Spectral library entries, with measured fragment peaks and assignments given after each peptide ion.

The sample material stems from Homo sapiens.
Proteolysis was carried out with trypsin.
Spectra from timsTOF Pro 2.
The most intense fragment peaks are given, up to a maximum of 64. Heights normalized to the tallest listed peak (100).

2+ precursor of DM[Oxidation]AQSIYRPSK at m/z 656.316
- 331.192 / 19.1 [y3]
- 334.105 / 6.5 [b3]
- 358.191 / 4.6
- 409.221 / 6.0
- 439.209 / 5.4
- 463.165 / 4.7
- 463.260 / 4.2
- 467.234 / 7.4
- 475.224 / 4.4
- 487.332 / 4.8
- 498.245 / 6.1
- 502.246 / 6.7
- 507.245 / 4.5
- 507.751 / 15.5
- 512.225 / 6.8
- 518.237 / 6.8
- 522.273 / 9.5
- 525.289 / 11.3 [y9²⁺]
- 534.215 / 4.1
- 549.198 / 6.6 [b5]
- 550.295 / 4.1
- 551.174 / 4.0
- 558.273 / 5.2
- 566.730 / 4.1
- 567.309 / 4.4
- 581.782 / 5.1
- 591.738 / 4.3
- 602.325 / 4.5
- 611.313 / 4.2
- 615.800 / 7.2
- 616.309 / 12.3
- 623.808 / 7.2
- 624.324 / 16.8 [p-CH4SO²⁺]
- 624.894 / 7.2
- 625.314 / 8.0
- 633.802 / 4.4
- 647.293 / 11.6
- 648.405 / 7.0
- 649.357 / 9.1
- 713.316 / 4.4
- 721.413 / 5.2
- 758.389 / 5.1
- 783.449 / 4.7
- 825.346 / 3.9 [b7]
- 828.422 / 4.7
- 834.400 / 4.4
- 837.489 / 4.3
- 849.421 / 4.0
- 850.474 / 36.4 [y7]
- 851.491 / 4.1
- 914.423 / 4.4
- 916.455 / 4.9
- 918.437 / 7.2
- 923.415 / 4.7
- 928.454 / 7.3
- 947.493 / 5.4
- 989.538 / 9.6
- 996.479 / 4.5
- 1049.579 / 11.0 [y9]
- 1178.553 / 6.9
- 1277.594 / 17.7
- 1294.684 / 8.6
- 1311.619 / 100.0
- 1956.048 / 6.3
Estimated confidence: near certain

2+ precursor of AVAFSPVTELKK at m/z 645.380
- 242.153 / 2.2 [b3]
- 306.143 / 3.6 [int(AFS)]
- 348.142 / 2.4
- 350.168 / 3.5
- 389.216 / 4.8 [b4]
- 407.754 / 9.3 [y7²⁺]
- 431.244 / 2.2
- 442.264 / 2.4 [y8-H2O²⁺]
- 459.173 / 2.7
- 465.767 / 2.1
- 469.255 / 2.4
- 492.288 / 2.2
- 499.324 / 3.2 [y4-H2O]
- 514.264 / 3.2
- 525.811 / 2.0
- 540.299 / 9.7 [int(PVTEL)]
- 551.313 / 5.5 [y10-H2O²⁺]
- 560.324 / 3.0 [y10²⁺]
- 592.799 / 2.6
- 599.318 / 3.2
- 615.354 / 3.8
- 618.377 / 8.9 [y5]
- 620.344 / 2.6
- 621.297 / 3.7
- 626.328 / 2.9
- 635.904 / 2.3
- 662.326 / 4.3
- 686.404 / 3.4
- 708.401 / 2.8
- 717.445 / 4.0 [y6]
- 760.419 / 3.4
- 769.354 / 2.5
- 770.347 / 5.1
- 772.439 / 2.5
- 796.488 / 3.8 [y7-H2O]
- 797.438 / 2.5
- 814.497 / 65.6 [y7]
- 816.616 / 2.5
- 836.305 / 2.3
- 839.388 / 4.1
- 841.388 / 14.3
- 843.399 / 3.8
- 846.468 / 3.6
- 883.532 / 5.0 [y8-H2O]
- 884.448 / 2.9 [b9-H2O]
- 901.536 / 100.0 [y8]
- 940.012 / 2.2
- 940.486 / 6.7
- 941.460 / 2.8
- 974.511 / 2.7
- 1030.571 / 7.0
- 1046.552 / 2.4
- 1048.602 / 44.8 [y9]
- 1048.761 / 2.4
- 1049.493 / 2.0
- 1051.613 / 2.2
- 1103.522 / 6.5
- 1119.640 / 61.3 [y10]
- 1176.649 / 2.3
- 1190.561 / 4.0
- 1199.736 / 4.4
- 1218.704 / 2.5 [y11]
- 1289.742 / 24.7 [p]
- 1291.752 / 3.9
Estimated confidence: near certain

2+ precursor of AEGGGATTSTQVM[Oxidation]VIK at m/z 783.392
- 258.104 / 13.7 [b3]
- 260.203 / 27.6
- 272.089 / 9.8
- 314.974 / 5.5
- 316.159 / 12.7
- 354.145 / 12.0 [b5-H2O]
- 408.202 / 14.2
- 415.192 / 15.0
- 416.516 / 1.1
- 425.211 / 8.7
- 443.175 / 16.1
- 517.341 / 9.0
- 530.747 / 4.9
- 535.988 / 21.2
- 557.756 / 14.8
- 566.756 / 11.2
- 571.329 / 1.3
- 572.788 / 21.6
- 582.819 / 16.5
- 588.279 / 15.9
- 589.817 / 12.6
- 605.365 / 17.5 [y5]
- 605.805 / 9.9
- 605.995 / 4.8
- 611.274 / 7.5
- 628.383 / 10.8
- 655.175 / 1.2
- 665.856 / 14.3
- 666.296 / 3.1
- 679.293 / 9.9
- 683.849 / 100.0
- 693.323 / 22.6
- 704.284 / 14.1
- 732.315 / 7.4 [b9]
- 745.390 / 10.7
- 750.571 / 1.4
- 752.408 / 33.7
- 752.512 / 5.6
- 753.154 / 1.4
- 753.362 / 7.2
- 779.346 / 18.9
- 834.473 / 55.9 [y7]
- 842.329 / 11.1
- 921.502 / 24.9 [y8]
- 967.437 / 15.3
- 986.527 / 9.4
- 1022.553 / 40.9 [y9]
- 1024.447 / 12.9
- 1060.497 / 9.9 [b12]
- 1095.486 / 12.8
- 1123.592 / 41.2 [y10]
- 1224.595 / 13.4
- 1251.657 / 14.5 [y12]
- 1295.592 / 12.0
- 1309.680 / 18.8
- 1365.730 / 26.2
- 1366.696 / 3.8
- 1564.763 / 78.8
- 1569.795 / 56.6
Estimated confidence: near certain

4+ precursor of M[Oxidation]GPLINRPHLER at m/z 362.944
- 210.130 / 5.6
- 247.051 / 4.8
- 276.814 / 4.8
- 304.162 / 10.3 [y2]
- 306.700 / 4.6
- 334.131 / 6.5
- 349.195 / 6.7
- 384.242 / 5.3
- 395.720 / 6.5 [y6-NH3²⁺]
- 399.239 / 6.2 [y3-H2O]
- 408.272 / 7.3
- 410.226 / 5.0
- 415.572 / 6.0 [y10³⁺]
- 417.241 / 33.3 [y3]
- 419.210 / 5.6
- 461.750 / 5.3
- 467.235 / 7.8
- 472.299 / 5.3
- 495.242 / 7.1
- 505.263 / 5.7
- 509.775 / 11.1
- 537.284 / 10.8 [y4-NH3]
- 554.305 / 43.1 [y4]
- 565.328 / 9.1 [y9-H2O²⁺]
- 574.829 / 15.9
- 579.324 / 9.0
- 590.326 / 17.6
- 594.391 / 8.1
- 598.314 / 5.4
- 600.330 / 12.5
- 612.370 / 4.7
- 618.331 / 9.2
- 620.344 / 4.4
- 634.328 / 10.0 [y5-NH3]
- 644.358 / 7.8
- 651.347 / 66.1 [y5]
- 653.364 / 10.2
- 660.366 / 7.7
- 662.376 / 9.5
- 693.386 / 7.5
- 703.435 / 6.9
- 712.351 / 7.0
- 714.349 / 6.6
- 731.431 / 6.8
- 741.441 / 8.7
- 747.374 / 12.3
- 758.419 / 23.5
- 764.398 / 6.4
- 773.416 / 6.0
- 781.462 / 4.7
- 800.413 / 9.3
- 807.446 / 4.7 [y6]
- 861.484 / 9.6
- 867.478 / 7.8
- 878.504 / 6.1
- 888.452 / 5.5
- 904.468 / 15.8 [y7-NH3]
- 915.408 / 4.7
- 921.496 / 54.2 [y7]
- 974.550 / 6.1
- 1034.576 / 100.0 [y8]
- 1147.647 / 61.6 [y9]
- 1316.353 / 6.7
- 1960.082 / 13.0
Estimated confidence: very likely